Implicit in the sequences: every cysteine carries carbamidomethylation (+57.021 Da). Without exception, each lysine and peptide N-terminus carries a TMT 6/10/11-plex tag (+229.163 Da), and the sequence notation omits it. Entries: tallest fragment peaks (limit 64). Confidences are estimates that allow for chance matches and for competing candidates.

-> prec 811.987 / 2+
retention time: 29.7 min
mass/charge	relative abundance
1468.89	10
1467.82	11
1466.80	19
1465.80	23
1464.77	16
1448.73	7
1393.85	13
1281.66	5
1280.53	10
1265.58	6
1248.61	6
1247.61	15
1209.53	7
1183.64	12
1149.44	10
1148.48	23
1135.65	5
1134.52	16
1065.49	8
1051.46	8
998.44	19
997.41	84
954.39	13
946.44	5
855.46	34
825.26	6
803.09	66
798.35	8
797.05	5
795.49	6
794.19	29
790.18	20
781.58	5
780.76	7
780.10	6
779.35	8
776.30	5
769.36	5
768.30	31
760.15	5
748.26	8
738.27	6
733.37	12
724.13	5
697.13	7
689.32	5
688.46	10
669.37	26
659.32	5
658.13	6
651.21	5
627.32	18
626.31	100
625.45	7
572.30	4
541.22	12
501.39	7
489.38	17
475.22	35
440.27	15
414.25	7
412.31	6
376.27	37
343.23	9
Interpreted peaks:
376.27 → y1
489.38 → y2
626.31 → y3
798.35 → y5
855.46 → y6
954.39 → y7
1183.64 → y9
440.27 → b2
541.22 → b3
669.37 → b4
768.30 → b5
825.26 → b6
997.41 → b8
1134.52 → b9
1247.61 → b10
1065.49 → y8-NH3
651.21 → b4-H2O
412.31 → a2
803.09 → parent-H2O++
627.32 → y3 M+1
769.36 → b5 M+1
998.44 → b8 M+1
1135.65 → b9 M+1
1248.61 → b10 M+1
Likeliest peptide: PLTQVGGDHIK
Confidence: confident, 99%
Close rivals: nothing close
Modified residues: only the fixed ones
Bond coverage: 8 of 10
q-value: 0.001
Taxon: Homo sapiens
Stretches of unproven order: P1-L2, G7-D8

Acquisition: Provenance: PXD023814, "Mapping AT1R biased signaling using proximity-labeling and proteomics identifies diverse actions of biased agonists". The biological source of the sample is Homo sapiens. Conditions of this sample: material: cells (streptavidin-enriched proximity-labeled proteins); genotype: doxycycline-inducible AT1R-APEX overexpression; extract: biotin-streptavidin enrichment; method: TMT multiplexed labeling, Orbitrap. The sample was digested using trypsin. Fragment ions were generated by CID. Fragment m/z values are accurate only to about 0.5.